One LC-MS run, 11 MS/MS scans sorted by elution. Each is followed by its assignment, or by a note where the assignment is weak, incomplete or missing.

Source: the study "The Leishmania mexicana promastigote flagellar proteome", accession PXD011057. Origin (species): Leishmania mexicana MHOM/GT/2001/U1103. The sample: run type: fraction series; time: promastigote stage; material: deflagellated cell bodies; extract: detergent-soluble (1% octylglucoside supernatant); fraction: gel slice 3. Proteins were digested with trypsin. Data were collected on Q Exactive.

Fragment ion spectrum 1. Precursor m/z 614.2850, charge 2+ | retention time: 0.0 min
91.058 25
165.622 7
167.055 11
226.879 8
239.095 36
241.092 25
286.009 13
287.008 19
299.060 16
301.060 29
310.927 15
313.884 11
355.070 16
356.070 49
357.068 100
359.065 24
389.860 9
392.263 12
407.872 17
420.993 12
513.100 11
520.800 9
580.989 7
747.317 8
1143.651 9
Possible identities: none found

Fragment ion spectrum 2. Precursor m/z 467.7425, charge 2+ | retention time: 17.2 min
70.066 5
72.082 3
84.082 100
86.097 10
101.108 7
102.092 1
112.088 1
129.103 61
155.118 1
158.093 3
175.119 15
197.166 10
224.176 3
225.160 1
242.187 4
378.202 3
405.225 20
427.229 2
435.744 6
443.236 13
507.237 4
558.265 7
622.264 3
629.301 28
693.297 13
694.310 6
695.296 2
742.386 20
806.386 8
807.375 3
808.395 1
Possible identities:
- KLADM[+15.9949]ANR [very strong, 98%]
Share of listed intensity explained: 68%
Annotated peaks: 84.082 (immonium K-NH3), 86.097 (immonium L/I), 101.108 (a1+), 112.088 (immonium R-NH3), 158.093 (y1-NH3+), 175.119 (y1+), 224.176 (b2-H2O+), 225.160 (b2-NH3+), 242.187 (b2+), 435.744 (precursor-CH4SO++), 443.236 (y4-CH4SO+), 507.237 (y4+), 558.265 (b5-NH3+), 622.264 (y5+), 629.301 (b6-NH3+), 693.297 (y6+), 742.386 (y7-CH4SO+), 806.386 (y7+)

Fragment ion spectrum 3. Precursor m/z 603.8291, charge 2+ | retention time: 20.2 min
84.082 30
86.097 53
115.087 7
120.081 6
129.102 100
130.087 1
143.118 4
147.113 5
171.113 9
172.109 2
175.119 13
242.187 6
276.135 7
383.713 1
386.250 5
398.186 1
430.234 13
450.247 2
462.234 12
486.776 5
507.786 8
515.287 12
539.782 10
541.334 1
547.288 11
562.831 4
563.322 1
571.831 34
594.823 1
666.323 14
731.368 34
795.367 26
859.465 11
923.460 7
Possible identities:
- LGLKESEM[+15.9949]RK [very strong, 99%]
Share of listed intensity explained: 85% | Taxon: Leishmania mexicana
Annotated peaks: 84.082 (immonium K-NH3), 86.097 (immonium L/I), 129.102 (y1-H2O+), 130.087 (y1-NH3+), 143.118 (a2+), 147.113 (y1+), 171.113 (b2+), 386.250 (y3-CH4SO+), 398.186 (y6++), 430.234 (y7-CH4SO++), 450.247 (y3+), 462.234 (y7++), 515.287 (y9-CH4SO++), 541.334 (b5+), 547.288 (y9++), 571.831 (precursor-CH4SO++), 594.823 (precursor-H2O++), 666.323 (y5+), 731.368 (y6-CH4SO+), 795.367 (y6+), 859.465 (y7-CH4SO+), 923.460 (y7+)

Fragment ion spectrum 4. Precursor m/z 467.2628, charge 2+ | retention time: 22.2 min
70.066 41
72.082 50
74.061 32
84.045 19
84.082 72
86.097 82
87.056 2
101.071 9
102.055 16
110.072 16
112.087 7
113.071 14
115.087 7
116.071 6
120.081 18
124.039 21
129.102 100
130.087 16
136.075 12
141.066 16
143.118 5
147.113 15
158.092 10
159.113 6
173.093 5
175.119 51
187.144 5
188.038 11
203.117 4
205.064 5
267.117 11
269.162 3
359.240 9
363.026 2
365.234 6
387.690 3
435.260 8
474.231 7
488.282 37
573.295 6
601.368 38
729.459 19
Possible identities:
- GM[+15.9949]KIEALR [strong, 90%]
Share of listed intensity explained: 49% | Taxon: Leishmania mexicana
Annotated peaks: 84.045 (immonium E-H2O), 84.082 (immonium K-NH3), 86.097 (immonium L/I), 102.055 (immonium E), 112.087 (immonium R-NH3), 141.066 (b2-CH4SO+), 158.092 (y1-NH3+), 175.119 (y1+), 205.064 (b2+), 269.162 (b3-CH4SO+), 359.240 (y3+), 365.234 (y6++), 435.260 (precursor-CH4SO++), 488.282 (y4+), 601.368 (y5+), 729.459 (y6+)

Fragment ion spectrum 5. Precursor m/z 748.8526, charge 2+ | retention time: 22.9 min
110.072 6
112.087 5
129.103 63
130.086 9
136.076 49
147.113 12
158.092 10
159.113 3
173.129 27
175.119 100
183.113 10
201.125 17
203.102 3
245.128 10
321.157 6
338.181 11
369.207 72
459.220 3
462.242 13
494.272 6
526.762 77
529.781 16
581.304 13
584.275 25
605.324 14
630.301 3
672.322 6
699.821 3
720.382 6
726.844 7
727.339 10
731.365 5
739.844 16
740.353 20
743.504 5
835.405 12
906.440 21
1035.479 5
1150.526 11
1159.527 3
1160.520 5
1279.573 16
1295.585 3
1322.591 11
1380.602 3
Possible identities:
- VTEDEADRSGVYR [very strong, 99%]
Share of listed intensity explained: 75% | Taxon: Leishmania mexicana
Annotated peaks: 112.087 (immonium R-NH3), 136.076 (immonium Y), 158.092 (y1-NH3+), 173.129 (a2+), 175.119 (y1+), 183.113 (b2-H2O+), 201.125 (b2+), 321.157 (y2-NH3+), 338.181 (y2+), 369.207 (y6++), 462.242 (y8++), 494.272 (y4+), 526.762 (y9++), 581.304 (y5+), 584.275 (y10++), 720.382 (y6-NH3+), 739.844 (precursor-H2O++), 740.353 (precursor-H2O++ isotope), 835.405 (y7-NH3+), 906.440 (y8-NH3+), 1035.479 (y9-NH3+), 1150.526 (y10-NH3+), 1159.527 (b11+), 1279.573 (y11-NH3+), 1322.591 (b12+), 1380.602 (y12-NH3+)

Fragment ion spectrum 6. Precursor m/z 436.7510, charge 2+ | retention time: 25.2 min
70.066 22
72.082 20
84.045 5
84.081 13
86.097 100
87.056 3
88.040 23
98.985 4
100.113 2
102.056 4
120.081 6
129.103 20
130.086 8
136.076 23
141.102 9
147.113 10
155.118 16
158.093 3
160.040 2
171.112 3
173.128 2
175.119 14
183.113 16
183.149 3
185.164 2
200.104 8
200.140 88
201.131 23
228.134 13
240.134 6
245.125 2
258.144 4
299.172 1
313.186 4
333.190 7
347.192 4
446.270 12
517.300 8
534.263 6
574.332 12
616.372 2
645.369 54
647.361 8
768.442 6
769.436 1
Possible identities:
- NIAQLASR [strong, 85%]
Share of listed intensity explained: 54% | Taxon: Leishmania mexicana
Annotated peaks: 84.045 (immonium Q-NH3), 86.097 (immonium L/I), 87.056 (a1+), 158.093 (y1-NH3+), 175.119 (y1+), 200.104 (int AQ), 200.140 (a2+), 228.134 (b2+), 245.125 (y2-NH3+), 299.172 (b3+), 313.186 (int IAQ), 333.190 (y3+), 446.270 (y4+), 574.332 (y5+), 645.369 (y6+)

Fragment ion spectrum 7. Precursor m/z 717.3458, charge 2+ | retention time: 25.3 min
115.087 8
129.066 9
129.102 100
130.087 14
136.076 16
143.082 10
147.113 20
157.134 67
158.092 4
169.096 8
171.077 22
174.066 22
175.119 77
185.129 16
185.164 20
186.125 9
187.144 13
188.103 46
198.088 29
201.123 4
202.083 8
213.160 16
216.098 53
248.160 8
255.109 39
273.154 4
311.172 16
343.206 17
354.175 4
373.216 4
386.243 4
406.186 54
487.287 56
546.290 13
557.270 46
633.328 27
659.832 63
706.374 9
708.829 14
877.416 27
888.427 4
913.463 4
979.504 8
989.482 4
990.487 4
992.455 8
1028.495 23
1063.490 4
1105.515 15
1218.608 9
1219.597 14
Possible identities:
- DRVADLTAADAC[+57.0215]R [strong, 90%]
Share of listed intensity explained: 35% | Taxon: Leishmania mexicana
Annotated peaks: 158.092 (y1-NH3+), 175.119 (y1+), 255.109 (b2-NH3+), 343.206 (a3+), 354.175 (b3-NH3+), 406.186 (y3+), 557.270 (b5+), 659.832 (y12++), 708.829 (precursor-NH3++), 877.416 (y8+), 913.463 (b9+), 992.455 (y9+), 1028.495 (b10+), 1063.490 (y10+)

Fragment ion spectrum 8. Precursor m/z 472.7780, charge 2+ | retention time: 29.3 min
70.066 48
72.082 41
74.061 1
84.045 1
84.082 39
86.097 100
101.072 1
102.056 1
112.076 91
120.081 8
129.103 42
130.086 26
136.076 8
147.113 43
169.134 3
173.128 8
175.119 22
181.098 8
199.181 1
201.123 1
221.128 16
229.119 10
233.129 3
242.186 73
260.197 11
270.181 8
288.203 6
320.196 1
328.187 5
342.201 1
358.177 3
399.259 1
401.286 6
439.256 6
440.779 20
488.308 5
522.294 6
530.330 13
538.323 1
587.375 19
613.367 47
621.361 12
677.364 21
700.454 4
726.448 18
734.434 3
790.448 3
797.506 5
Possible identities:
- M[+15.9949]PLVEVIK [strong, 95%]
Share of listed intensity explained: 64% | Taxon: Leishmania mexicana
Annotated peaks: 70.066 (immonium P), 72.082 (immonium V), 84.045 (immonium E-H2O), 84.082 (immonium K-NH3), 86.097 (immonium L/I), 102.056 (immonium E), 129.103 (y1-H2O+), 130.086 (y1-NH3+), 147.113 (y1+), 181.098 (b2-CH4SO+), 242.186 (y2-H2O+), 260.197 (y2+), 328.187 (int VEV), 342.201 (int LVE), 358.177 (b3+), 399.259 (y7++), 439.256 (int PLVE), 440.779 (precursor-CH4SO++), 488.308 (y4+), 522.294 (b5-CH4SO+), 538.323 (int PLVEV), 587.375 (y5+), 621.361 (b6-CH4SO+), 700.454 (y6+), 797.506 (y7+)

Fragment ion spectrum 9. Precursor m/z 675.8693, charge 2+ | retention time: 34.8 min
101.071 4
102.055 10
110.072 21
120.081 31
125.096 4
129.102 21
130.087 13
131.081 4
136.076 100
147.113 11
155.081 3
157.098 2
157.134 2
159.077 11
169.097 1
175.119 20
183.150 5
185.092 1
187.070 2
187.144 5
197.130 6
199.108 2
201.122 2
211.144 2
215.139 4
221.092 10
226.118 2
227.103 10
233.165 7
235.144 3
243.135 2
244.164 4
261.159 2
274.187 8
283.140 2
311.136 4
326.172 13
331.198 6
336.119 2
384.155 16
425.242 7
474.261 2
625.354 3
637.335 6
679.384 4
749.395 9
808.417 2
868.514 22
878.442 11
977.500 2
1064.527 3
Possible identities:
- YGYVPEVVLSPK [moderate, 80%]
Annotated peaks: 102.055 (immonium E), 129.102 (y1-H2O+), 130.087 (y1-NH3+), 136.076 (immonium Y), 147.113 (y1+), 157.098 (int SP-CO), 185.092 (int SP), 197.130 (int VP), 199.108 (int PE-CO), 201.122 (int LS), 221.092 (b2+), 227.103 (int PE), 244.164 (y2+), 326.172 (int VPE), 331.198 (y3+), 384.155 (b3+), 425.242 (int VPEV), 625.354 (int PEVVLS), 868.514 (y8+)

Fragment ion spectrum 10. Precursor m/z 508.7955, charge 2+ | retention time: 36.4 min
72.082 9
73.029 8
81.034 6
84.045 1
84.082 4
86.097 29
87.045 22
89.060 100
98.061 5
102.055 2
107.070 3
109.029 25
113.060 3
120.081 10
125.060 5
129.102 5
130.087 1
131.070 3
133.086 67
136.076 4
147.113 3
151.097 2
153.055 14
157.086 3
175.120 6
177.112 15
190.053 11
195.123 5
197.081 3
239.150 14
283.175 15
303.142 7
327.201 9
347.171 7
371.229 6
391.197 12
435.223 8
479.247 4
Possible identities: no confident match

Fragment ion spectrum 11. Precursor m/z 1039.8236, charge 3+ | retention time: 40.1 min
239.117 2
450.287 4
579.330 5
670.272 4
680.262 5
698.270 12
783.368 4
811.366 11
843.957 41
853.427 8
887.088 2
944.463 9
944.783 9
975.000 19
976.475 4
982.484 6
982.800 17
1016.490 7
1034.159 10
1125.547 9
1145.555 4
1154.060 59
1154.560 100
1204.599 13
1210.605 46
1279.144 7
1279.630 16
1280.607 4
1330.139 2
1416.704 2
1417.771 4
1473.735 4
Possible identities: unknown